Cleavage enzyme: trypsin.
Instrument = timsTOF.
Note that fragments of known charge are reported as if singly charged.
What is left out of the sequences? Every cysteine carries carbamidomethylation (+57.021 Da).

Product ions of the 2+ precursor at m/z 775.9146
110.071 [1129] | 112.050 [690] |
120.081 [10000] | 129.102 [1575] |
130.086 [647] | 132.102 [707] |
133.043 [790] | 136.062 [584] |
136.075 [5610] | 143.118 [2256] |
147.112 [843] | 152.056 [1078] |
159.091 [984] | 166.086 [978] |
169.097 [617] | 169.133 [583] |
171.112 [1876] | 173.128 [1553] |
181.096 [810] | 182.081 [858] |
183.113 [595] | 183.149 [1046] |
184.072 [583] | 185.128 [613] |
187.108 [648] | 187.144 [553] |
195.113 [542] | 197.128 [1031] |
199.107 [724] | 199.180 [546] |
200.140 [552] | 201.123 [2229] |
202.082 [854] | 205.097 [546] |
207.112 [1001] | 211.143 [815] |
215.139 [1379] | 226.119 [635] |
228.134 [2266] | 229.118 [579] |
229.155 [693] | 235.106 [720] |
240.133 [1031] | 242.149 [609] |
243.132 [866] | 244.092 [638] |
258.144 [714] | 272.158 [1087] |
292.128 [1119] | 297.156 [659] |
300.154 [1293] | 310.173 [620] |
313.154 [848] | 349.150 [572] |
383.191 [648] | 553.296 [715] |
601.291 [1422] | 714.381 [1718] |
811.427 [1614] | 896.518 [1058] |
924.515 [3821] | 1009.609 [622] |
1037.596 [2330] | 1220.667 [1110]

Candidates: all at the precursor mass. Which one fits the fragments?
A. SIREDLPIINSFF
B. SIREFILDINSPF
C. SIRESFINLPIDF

A
b and y ion matches: 8 for A, 2 for B and 2 for C.

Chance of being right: 99%
Peak labels: imm(F) (120.08); y1 (166.09); a2 (173.13); b2-H2O (183.11); b2 (201.12); y2 (313.15); int. NSF (349.15); b5 (601.29); b6 (714.38); b7 (811.43); a8 (896.52); b8 (924.52); a9 (1009.61); b9 (1037.60); b11-H2O (1220.67)